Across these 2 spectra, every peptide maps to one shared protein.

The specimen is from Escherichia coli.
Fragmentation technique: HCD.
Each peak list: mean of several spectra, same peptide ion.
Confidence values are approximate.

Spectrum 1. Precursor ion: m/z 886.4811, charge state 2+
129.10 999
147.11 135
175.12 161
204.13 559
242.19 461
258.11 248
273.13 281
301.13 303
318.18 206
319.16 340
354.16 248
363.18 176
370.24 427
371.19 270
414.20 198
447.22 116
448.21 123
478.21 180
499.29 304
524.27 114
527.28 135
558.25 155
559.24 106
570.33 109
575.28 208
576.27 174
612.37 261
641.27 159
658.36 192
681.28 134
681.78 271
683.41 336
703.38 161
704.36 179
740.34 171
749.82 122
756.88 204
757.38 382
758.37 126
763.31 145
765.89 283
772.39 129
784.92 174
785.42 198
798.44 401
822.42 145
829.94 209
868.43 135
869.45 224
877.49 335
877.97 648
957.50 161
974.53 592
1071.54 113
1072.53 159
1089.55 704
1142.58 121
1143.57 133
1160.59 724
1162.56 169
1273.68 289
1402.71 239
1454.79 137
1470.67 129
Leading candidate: LKQELAN(deam)GTLKQENGK [0.95]
Identified fragments:
129.10 999 y1-H2O
147.11 135 y1
175.12 161 n/a
204.13 559 y2
242.19 461 b2
258.11 248 internal QE
273.13 281 n/a
301.13 303 n/a
318.18 206 y3
319.16 340 n/a
354.16 248 n/a
363.18 176 n/a
370.24 427 b3
371.19 270 internal QEL
414.20 198 n/a
447.22 116 y4
448.21 123 n/a
478.21 180 n/a
499.29 304 b4
524.27 114 n/a
527.28 135 n/a
558.25 155 y5-NH3
559.24 106 n/a
570.33 109 n/a
575.28 208 y5
576.27 174 n/a
612.37 261 b5
641.27 159 n/a
658.36 192 n/a
681.28 134 n/a
681.78 271 n/a
683.41 336 b6
703.38 161 y6
704.36 179 n/a
740.34 171 n/a
749.82 122 n/a
756.88 204 y14-H2O^2+
757.38 382 y14-NH3^2+
758.37 126 n/a
763.31 145 n/a
765.89 283 y14^2+
772.39 129 n/a
784.92 174 b14^2+
785.42 198 b14^2+ isotope
798.44 401 b7
822.42 145 n/a
829.94 209 y15^2+
868.43 135 n/a
869.45 224 n/a
877.49 335 n/a
877.97 648 parent-NH3^2+
957.50 161 y9-NH3
974.53 592 y9
1071.54 113 y10-H2O
1072.53 159 y10-NH3
1089.55 704 y10
1142.58 121 y11-H2O
1143.57 133 y11-NH3
1160.59 724 y11
1162.56 169 n/a
1273.68 289 y12
1402.71 239 y13
1454.79 137 b13
1470.67 129 n/a

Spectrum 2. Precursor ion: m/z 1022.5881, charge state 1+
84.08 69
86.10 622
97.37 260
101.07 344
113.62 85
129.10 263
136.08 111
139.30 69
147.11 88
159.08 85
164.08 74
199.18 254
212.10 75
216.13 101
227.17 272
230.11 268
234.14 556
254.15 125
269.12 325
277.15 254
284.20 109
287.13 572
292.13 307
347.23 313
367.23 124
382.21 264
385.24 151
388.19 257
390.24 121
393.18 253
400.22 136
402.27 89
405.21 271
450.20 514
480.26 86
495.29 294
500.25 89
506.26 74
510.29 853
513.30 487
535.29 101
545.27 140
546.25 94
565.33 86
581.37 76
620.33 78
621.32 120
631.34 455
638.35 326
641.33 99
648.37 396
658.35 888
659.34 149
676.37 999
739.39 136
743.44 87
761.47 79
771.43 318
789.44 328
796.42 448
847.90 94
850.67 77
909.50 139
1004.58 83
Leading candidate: LLGTQYISK [0.99]
Identified fragments:
84.08 69 imm(K-NH3)
86.10 622 imm(L/I)
97.37 260 n/a
101.07 344 imm(Q)
113.62 85 n/a
129.10 263 y1-H2O
136.08 111 imm(Y)
139.30 69 n/a
147.11 88 y1
159.08 85 internal GT
164.08 74 n/a
199.18 254 a2
212.10 75 internal TQ-H2O
216.13 101 y2-H2O
227.17 272 b2
230.11 268 internal TQ
234.14 556 y2
254.15 125 n/a
269.12 325 internal GTQ-H2O
277.15 254 internal YI
284.20 109 b3
287.13 572 internal GTQ
292.13 307 internal QY
347.23 313 y3
367.23 124 b4-H2O
382.21 264 n/a
385.24 151 b4
388.19 257 n/a
390.24 121 n/a
393.18 253 internal TQY
400.22 136 internal LGTQ
402.27 89 n/a
405.21 271 internal QYI
450.20 514 internal GTQY
480.26 86 n/a
495.29 294 b5-H2O
500.25 89 n/a
506.26 74 internal TQYI
510.29 853 y4
513.30 487 b5
535.29 101 n/a
545.27 140 n/a
546.25 94 n/a
565.33 86 n/a
581.37 76 n/a
620.33 78 y5-H2O
621.32 120 y5-NH3
631.34 455 n/a
638.35 326 y5
641.33 99 n/a
648.37 396 a6
658.35 888 b6-H2O
659.34 149 b6-NH3
676.37 999 b6
739.39 136 y6
743.44 87 n/a
761.47 79 n/a
771.43 318 b7-H2O
789.44 328 b7
796.42 448 y7
847.90 94 n/a
850.67 77 n/a
909.50 139 y8
1004.58 83 parent-H2O

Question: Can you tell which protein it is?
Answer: Multidrug efflux pump subunit AcrA (acrA, P0AE06).

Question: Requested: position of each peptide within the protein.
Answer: LLGTQYISK (132-140), LKQELANGTLKQENGK (226-241).

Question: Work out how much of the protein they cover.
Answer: They cover 25 of 397 residues (6%).